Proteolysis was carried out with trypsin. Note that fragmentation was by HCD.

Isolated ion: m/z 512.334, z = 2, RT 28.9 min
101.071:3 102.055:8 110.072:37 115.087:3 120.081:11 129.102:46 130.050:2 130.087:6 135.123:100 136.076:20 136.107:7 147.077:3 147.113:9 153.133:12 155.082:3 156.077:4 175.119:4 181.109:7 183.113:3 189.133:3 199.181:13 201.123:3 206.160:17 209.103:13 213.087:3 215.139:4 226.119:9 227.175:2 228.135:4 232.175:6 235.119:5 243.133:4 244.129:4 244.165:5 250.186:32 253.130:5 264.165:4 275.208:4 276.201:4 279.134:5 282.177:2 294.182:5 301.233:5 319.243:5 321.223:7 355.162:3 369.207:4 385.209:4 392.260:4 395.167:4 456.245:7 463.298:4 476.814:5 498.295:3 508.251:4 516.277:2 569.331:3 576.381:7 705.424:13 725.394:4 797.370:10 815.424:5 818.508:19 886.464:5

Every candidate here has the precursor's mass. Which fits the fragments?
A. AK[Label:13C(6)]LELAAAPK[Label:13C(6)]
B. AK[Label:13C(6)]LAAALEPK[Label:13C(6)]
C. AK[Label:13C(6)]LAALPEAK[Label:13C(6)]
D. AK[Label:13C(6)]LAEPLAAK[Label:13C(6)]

A, peptide AK[Label:13C(6)]LELAAAPK[Label:13C(6)].

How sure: 99%
Ion assignments: 153.133 [y1], 250.186 [y2], 321.223 [y3], 392.260 [y4], 463.298 [y5], 576.381 [y6], 705.424 [y7], 818.508 [y8], 476.814 [y9^2], 206.160 [b2], 319.243 [b3], 135.123 [y1-H2O], 136.107 [y1-NH3], 232.175 [y2-H2O], 189.133 [b2-NH3], 301.233 [b3-H2O], 385.209 [internal ELAA], 102.055 [imm. E]